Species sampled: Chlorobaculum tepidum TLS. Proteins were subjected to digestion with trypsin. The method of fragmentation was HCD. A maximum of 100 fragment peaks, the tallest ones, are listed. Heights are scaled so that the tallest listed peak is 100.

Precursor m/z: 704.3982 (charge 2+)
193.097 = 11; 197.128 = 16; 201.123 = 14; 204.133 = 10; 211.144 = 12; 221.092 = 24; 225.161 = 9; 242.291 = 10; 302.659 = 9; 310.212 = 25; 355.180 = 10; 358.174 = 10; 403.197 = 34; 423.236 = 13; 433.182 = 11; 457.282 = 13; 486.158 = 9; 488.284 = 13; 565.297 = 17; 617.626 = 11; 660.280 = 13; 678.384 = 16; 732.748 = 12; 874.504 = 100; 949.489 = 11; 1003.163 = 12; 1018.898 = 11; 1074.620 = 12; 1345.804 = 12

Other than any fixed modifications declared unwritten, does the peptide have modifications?
Modifications to report: none.

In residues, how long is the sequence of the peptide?
13 residues in total.

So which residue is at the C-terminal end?
Lysine (K)

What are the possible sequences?
YGLSIPVIFVDGK
P(correct): 99%
Not ruled out: -

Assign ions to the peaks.
193.097	a2
197.128	internal PV
201.123	internal LS
204.133	y2
211.144	internal IP
221.092	b2
310.212	internal IPV
403.197	b4-H2O
457.282	internal PVIF
565.297	y5
678.384	y6
874.504	y8
1074.620	y10

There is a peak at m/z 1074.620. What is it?
The ion observed at m/z 1074.620 is y10. It represents the last 10 residues (SIPVIFVDGK), charge 1+.

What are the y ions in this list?
y2, y5, y6, y8 and y10.

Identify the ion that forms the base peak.
The peak at m/z 874.504 is the ion y8, which here means the last 8 residues (PVIFVDGK), charge 1+.